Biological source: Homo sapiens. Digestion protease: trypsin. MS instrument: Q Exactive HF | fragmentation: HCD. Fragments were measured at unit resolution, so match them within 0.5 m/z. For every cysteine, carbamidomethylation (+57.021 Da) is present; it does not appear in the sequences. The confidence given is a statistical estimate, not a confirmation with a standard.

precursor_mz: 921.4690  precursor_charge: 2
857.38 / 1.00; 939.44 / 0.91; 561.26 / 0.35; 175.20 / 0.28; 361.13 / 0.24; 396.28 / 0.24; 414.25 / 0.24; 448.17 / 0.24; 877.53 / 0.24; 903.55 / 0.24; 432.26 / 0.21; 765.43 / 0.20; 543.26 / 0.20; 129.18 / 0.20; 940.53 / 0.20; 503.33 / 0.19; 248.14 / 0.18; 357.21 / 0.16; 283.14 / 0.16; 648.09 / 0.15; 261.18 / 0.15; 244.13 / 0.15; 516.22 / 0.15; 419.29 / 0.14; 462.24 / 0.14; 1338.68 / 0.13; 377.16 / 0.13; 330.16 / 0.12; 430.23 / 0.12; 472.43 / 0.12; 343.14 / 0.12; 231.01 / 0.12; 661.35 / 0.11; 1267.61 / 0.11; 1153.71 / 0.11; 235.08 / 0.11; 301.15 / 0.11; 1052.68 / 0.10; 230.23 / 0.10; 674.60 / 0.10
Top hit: IKDFANTIPGHGGIMDR
ID confidence: almost certain
Modified residues: none; Molecular formula: C80H128N24O24S; Calculated monoisotopic mass: 1840.9254 Da; Mass error: -1.1 ppm; Intensity explained: 32%; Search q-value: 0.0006; Stretches of unproven order: I1-D3, P9-H11, G12-D16
Peak assignments: 175.20 y1 | 648.09 y6 | 939.44 y9 | 1052.68 y10 | 1153.71 y11 | 1267.61 y12 | 1338.68 y13 | 357.21 b3 | 903.55 b8 | 516.22 y4-H2O | 661.35 a6 | 940.53 y9 13C